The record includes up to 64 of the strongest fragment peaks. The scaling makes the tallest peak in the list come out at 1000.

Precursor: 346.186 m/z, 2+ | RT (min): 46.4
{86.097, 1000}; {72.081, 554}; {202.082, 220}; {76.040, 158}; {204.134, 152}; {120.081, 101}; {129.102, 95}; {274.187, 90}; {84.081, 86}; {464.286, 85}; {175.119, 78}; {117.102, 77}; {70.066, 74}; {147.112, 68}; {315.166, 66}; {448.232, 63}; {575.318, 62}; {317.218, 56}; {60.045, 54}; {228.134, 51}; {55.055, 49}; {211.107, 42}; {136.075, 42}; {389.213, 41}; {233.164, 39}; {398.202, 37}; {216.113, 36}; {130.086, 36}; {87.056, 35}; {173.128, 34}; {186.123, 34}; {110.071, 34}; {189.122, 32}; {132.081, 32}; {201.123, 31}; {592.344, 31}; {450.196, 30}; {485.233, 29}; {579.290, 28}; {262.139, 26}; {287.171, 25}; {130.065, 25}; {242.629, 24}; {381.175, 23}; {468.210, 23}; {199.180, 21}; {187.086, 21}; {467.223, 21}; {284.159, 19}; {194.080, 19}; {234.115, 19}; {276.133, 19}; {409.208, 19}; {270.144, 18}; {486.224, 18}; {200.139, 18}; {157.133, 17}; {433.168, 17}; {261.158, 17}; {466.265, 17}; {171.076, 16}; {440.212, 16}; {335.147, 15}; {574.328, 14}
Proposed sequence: SNITSLG, 95%
Molecular formula: C28H50N8O12 | Theoretical neutral mass: 690.3548 Da | Matched intensity: 38% | Backbone bonds with an ion: 4 of 6 | Source protein: Dihydropyrimidinase-related protein 1 (Crmp1, P97427) | Protein positions: 566-572 | Measured neutral mass: 690.357 Da
Annotated peaks:
76.040  y(1)
189.122  y(2)
202.082  b(2)
315.166  b(3)
398.202  b(4)-H2O
485.233  b(5)-H2O
486.224  b(5)-NH3
60.045  a(1)
287.171  a(3)
86.097  imm. L/I
87.056  imm. N

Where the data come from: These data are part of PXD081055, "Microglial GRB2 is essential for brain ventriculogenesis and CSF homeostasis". The sample originates from Mus musculus. The sample: material: whole brain; genotype: microglia-specific Grb2 knockout (Cx3cr1-Cre Grb2 fl/fl); health: hydrocephalus. Protease for the digest: trypsin. MS2 spectra: HCD, acquired on Q Exactive Plus.